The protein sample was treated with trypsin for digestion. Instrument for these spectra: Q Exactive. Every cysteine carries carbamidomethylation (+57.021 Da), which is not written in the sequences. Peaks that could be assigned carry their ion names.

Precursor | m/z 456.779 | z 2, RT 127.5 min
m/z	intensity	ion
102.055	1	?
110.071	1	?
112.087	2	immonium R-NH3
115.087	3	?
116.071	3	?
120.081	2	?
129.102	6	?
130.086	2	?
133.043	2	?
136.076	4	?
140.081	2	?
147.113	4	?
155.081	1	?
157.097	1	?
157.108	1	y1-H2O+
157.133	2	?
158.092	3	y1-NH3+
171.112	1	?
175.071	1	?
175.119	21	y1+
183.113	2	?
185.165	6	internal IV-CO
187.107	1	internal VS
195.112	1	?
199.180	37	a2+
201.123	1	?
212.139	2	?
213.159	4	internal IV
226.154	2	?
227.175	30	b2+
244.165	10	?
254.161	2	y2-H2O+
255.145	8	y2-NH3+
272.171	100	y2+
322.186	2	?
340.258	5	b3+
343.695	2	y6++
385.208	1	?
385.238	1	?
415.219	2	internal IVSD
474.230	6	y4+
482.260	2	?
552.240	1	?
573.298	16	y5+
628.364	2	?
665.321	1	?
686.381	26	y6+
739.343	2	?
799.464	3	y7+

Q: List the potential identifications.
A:
1. LLIVSDPR: 99%

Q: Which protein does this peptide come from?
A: Small ribosomal subunit protein uS2 (Bm1_41245, A8Q2H5), residues 121 to 128; number of other genes with the same peptide: 1.

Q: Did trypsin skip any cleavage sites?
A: No site was missed.

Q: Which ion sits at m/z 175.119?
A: The peak at m/z 175.119 is assigned to y1+, which represents the last residue (R), charge 1+.

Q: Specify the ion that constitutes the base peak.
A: It is y2+ at m/z 272.171: the last 2 residues (PR), charge 1+.